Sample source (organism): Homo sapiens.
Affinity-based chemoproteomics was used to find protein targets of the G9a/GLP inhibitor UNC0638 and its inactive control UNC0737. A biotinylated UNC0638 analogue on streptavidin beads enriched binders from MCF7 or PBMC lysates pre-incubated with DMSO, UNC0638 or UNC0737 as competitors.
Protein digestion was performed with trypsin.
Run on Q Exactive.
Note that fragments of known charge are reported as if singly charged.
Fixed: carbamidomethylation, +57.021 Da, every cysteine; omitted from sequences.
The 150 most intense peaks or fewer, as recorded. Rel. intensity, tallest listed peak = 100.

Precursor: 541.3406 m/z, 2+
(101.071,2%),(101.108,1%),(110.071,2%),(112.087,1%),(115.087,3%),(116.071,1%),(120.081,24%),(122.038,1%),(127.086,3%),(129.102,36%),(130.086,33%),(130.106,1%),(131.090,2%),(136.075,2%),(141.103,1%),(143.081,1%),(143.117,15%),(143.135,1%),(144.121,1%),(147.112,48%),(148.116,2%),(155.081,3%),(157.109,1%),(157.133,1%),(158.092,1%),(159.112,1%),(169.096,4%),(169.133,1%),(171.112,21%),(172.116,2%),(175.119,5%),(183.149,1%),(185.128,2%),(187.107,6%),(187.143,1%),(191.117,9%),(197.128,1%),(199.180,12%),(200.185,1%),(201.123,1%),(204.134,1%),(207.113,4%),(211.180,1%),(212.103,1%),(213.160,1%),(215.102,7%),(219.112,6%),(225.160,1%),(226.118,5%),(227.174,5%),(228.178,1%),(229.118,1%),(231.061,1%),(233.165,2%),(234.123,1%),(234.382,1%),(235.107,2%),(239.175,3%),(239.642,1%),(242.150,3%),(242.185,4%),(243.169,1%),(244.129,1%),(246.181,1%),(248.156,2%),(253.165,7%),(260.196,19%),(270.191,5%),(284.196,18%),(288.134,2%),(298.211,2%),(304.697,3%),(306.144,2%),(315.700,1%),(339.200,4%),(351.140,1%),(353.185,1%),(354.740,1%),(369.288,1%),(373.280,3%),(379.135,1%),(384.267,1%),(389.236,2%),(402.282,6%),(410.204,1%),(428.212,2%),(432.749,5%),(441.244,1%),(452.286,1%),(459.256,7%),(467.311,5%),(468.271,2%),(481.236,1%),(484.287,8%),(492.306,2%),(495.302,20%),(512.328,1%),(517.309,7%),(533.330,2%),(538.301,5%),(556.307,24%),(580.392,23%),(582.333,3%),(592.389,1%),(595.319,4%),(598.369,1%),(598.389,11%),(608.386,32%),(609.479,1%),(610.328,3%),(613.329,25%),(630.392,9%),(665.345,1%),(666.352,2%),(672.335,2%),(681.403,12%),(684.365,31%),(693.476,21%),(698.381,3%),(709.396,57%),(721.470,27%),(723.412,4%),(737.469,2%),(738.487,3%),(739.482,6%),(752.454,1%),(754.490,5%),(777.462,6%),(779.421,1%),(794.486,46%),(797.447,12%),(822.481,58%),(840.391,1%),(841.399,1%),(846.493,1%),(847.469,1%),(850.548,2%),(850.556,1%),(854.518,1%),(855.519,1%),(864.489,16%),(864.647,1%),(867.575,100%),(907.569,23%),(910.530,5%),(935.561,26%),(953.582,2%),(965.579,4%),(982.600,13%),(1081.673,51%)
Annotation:
- imm(Q), 101.071
- imm(K), 101.108
- imm(R-NH3), 112.087
- y1-H2O, 129.102
- y1-NH3, 130.086
- y1-H2O M+1, 130.106
- y1-NH3 M+1, 131.090
- y1, 147.112
- y1 M+1, 148.116
- a2, 187.107
- b2, 215.102
- y2-H2O, 242.185
- y2-NH3, 243.169
- y2, 260.196
- int. PQL, 339.200
- y3, 373.280
- int. PQLL, 452.286
- b4, 484.287
- int. IRPQ, 495.302
- y5, 598.389
- a6, 681.403
- b6, 709.396
- y6-NH3, 737.469
- y6, 754.490
- a7, 794.486
- b7, 822.481
- y7-NH3, 850.548
- y7, 867.575
- a8, 907.569
- b8, 935.561
- y8-NH3, 965.579
- y8, 982.600
- prec, 1081.673
Call: VDIRPQLLK (0.99)
Formula: C49H88N14O13; Theoretical neutral mass: 1080.6655 Da; Mass error: +1.0 ppm; Share of listed intensity explained: 53%; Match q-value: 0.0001; Taxon: Homo sapiens; Precursor neutral mass: 1080.667 Da